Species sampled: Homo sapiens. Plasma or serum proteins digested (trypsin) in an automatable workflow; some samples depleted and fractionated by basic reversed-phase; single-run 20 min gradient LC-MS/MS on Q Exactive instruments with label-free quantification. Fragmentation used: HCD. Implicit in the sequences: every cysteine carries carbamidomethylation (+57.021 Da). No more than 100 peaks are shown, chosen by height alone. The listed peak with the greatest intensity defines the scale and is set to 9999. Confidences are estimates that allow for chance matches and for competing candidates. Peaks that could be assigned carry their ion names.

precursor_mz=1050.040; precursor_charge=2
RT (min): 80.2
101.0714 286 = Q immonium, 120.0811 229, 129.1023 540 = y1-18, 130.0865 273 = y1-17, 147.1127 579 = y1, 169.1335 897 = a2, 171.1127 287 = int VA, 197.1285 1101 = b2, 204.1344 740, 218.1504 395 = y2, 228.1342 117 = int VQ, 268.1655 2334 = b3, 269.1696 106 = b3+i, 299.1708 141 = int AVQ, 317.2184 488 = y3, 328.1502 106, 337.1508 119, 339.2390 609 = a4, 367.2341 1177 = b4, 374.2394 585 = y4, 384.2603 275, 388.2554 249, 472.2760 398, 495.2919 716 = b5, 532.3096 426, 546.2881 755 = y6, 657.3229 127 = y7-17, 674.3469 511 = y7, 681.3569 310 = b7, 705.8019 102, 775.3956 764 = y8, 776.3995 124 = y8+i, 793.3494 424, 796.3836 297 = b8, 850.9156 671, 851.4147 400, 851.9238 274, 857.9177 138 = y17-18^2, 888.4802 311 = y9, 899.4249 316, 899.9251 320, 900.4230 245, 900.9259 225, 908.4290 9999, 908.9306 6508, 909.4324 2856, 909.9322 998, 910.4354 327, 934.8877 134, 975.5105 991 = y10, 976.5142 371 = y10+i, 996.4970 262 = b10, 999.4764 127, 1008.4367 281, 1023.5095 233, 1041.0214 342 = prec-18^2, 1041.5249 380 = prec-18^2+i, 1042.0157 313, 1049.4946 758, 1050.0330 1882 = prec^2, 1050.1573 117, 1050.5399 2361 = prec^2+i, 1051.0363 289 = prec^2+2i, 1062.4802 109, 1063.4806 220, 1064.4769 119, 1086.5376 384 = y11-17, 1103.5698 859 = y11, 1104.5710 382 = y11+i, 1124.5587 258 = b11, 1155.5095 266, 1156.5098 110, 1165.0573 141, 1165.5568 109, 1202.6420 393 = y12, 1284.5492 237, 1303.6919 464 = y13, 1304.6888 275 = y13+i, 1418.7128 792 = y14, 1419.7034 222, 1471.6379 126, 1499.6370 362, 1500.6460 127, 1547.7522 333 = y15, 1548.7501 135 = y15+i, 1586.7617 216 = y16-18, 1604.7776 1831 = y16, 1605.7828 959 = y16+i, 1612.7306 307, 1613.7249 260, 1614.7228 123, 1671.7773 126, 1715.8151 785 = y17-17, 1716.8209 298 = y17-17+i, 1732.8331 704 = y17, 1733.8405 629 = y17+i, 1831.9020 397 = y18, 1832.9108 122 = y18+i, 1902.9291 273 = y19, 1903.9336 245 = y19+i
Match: PVAVQGEDTVQSLTQGDGVAK
How sure: 90%
Modified residues: none
Protein: Complement C3 (C3, P01024)
Location: 388-408